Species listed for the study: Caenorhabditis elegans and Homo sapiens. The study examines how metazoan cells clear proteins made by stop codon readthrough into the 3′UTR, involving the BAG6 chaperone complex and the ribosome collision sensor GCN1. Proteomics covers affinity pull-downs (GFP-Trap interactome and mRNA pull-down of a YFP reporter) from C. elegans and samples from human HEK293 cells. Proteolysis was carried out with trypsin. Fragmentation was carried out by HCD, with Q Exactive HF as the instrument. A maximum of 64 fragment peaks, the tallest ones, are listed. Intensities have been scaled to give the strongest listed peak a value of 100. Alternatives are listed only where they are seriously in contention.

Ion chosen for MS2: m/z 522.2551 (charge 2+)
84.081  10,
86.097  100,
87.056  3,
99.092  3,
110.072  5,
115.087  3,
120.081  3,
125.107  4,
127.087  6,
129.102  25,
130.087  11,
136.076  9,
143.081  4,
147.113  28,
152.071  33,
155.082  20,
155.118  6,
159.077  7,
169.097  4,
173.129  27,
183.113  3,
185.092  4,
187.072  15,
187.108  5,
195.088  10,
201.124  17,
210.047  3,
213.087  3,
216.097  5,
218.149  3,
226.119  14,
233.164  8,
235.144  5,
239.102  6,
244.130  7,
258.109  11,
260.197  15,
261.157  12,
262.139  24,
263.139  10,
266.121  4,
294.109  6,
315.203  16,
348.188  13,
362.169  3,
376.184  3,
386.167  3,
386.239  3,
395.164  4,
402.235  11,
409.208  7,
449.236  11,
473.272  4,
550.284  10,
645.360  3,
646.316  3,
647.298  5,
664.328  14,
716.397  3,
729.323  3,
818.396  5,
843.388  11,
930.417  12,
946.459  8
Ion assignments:
mz,ion
147.113,y(1) +K
218.149,y(2) +A
315.203,y(3) +P
386.239,y(4) +A
473.272,y(5) +S
818.396,y(10)
946.459,y(12) +GA
155.082,b(2) +PG
226.119,b(3) +A
729.323,b(10)
129.102,y(1)-H2O
130.087,y(1)-NH3
201.124,y(2)-NH3
127.087,a(2)
84.081,immonium K-NH3
Leading candidate: PGAGGGSSSAPAK, probability 0.90
PTMs: none
Monoisotopic mass: 1042.5043 Da
Matched intensity: 26%
Bond coverage: 8 of 12
Protein: Dihydrolipoyllysine-residue succinyltransferase component of 2-oxoglutarate dehydrogenase complex, mitochondrial (dlst-1, O45148)
Protein's organism: Caenorhabditis elegans
Observed mass: 1042.496 Da
Specificity: one end was not made by the enzyme
Order taken from the database: G4-S8